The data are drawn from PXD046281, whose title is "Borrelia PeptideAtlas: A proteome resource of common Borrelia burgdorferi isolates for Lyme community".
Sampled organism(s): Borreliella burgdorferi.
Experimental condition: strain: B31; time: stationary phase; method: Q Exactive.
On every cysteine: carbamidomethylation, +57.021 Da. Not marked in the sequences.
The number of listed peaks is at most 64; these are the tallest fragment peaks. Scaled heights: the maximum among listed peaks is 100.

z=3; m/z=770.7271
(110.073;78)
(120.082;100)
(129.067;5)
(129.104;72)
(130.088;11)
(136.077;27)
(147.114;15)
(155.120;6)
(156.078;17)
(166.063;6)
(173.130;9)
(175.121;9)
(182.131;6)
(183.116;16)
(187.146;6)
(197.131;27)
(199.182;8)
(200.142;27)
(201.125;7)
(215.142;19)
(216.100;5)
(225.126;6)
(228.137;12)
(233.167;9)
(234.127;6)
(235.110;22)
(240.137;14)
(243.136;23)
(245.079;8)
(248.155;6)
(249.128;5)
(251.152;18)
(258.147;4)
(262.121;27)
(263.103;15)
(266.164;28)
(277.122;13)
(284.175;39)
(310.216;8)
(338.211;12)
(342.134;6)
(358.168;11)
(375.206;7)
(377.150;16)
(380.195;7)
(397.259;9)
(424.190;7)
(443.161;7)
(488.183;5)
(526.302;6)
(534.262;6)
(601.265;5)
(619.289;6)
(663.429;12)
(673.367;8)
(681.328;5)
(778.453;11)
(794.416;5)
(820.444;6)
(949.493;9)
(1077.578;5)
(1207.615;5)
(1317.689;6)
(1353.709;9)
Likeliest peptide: [Gln->pyro-Glu]-QLLEDFNIFEKEFFEIHK isolated at M+1 (confidence 0.65); or [Gln->pyro-Glu]-QLLEDFN[Deamidated]IFEKEFFEIHK (confidence 0.20)
The extra dalton could be deamidation or an isotope peak.
Measured neutral mass: 2309.159 Da (M+1 peak)
Matched peaks (first sequence): immonium H = 110.073, immonium F = 120.082, y1-H2O = 129.104, y1-NH3 = 130.088, y1 = 147.114, a2 = 197.131, b2 = 225.126, y2-H2O = 266.164, y2 = 284.175, a3 = 310.216, b3 = 338.211, LED internal = 358.168, FNI internal = 375.206, DFN internal = 377.150, EIH internal = 380.195, y3 = 397.259, EFF internal = 424.190, y4 = 526.302, FEKE internal = 534.262, y5 = 673.367, y6 = 820.444, y7 = 949.493, y8 = 1077.578, y10 = 1353.709